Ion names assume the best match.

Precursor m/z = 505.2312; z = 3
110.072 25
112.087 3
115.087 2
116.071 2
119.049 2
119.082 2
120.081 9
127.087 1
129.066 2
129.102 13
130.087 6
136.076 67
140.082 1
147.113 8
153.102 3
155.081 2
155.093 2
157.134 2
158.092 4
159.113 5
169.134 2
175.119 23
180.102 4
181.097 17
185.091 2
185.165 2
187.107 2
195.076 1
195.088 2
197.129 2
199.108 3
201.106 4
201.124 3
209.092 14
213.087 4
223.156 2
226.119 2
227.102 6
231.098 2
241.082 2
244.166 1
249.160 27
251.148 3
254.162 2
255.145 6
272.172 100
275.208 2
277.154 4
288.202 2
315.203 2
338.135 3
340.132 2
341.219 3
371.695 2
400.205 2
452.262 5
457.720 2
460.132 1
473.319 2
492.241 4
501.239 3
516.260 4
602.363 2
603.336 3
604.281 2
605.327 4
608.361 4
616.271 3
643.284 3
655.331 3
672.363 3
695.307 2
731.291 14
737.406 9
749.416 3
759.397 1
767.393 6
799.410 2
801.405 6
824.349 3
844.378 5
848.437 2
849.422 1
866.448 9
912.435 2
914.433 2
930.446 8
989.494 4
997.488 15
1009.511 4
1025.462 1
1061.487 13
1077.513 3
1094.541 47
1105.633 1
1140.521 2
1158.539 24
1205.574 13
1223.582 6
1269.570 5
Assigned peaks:
mz,ion
175.119,y1
516.260,y4
672.363,y5
801.405,y6
930.446,y7
1061.487,y8
1158.539,y9
227.102,b2
158.092,y1-NH3
452.262,y4-CH4SO
608.361,y5-CH4SO
655.331,y5-NH3
737.406,y6-CH4SO
866.448,y7-CH4SO
912.435,y7-H2O
997.488,y8-CH4SO
1094.541,y9-CH4SO
1140.521,y9-H2O
1223.582,y10-CH4SO
1269.570,y10-H2O
209.092,b2-H2O
338.135,b3-H2O
199.108,a2
112.087,imm. R-NH3
Shortlist:
1. EPEPMEERPPM(+15.99)R | probable
2. EPEPMEERPM(+15.99)PR | outside chance
Two adjacent residues could be the other way round.
Calculated monoisotopic mass: 1512.6701 Da
Share of listed intensity explained: 32%
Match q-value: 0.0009
Protein: Plasminogen activator inhibitor 1 RNA-binding protein (LOC118266810, A0A2H1WD76)
Taxon: Spodoptera frugiperda
Precursor neutral mass: 1512.672 Da

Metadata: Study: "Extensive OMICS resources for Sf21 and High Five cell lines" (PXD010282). The study's record names Spodoptera frugiperda and Trichoplusia ni. Experimental condition: strain: Sf21; material: cells; extract: tryptic peptides, high pH reversed-phase prefractionated; method: MaxQuant Andromeda peak list, HCD FTMS. Digestion of the proteins employed trypsin. These are deconvoluted peaks, so an ion of higher charge, the precursor included, can appear at its 1+ m/z.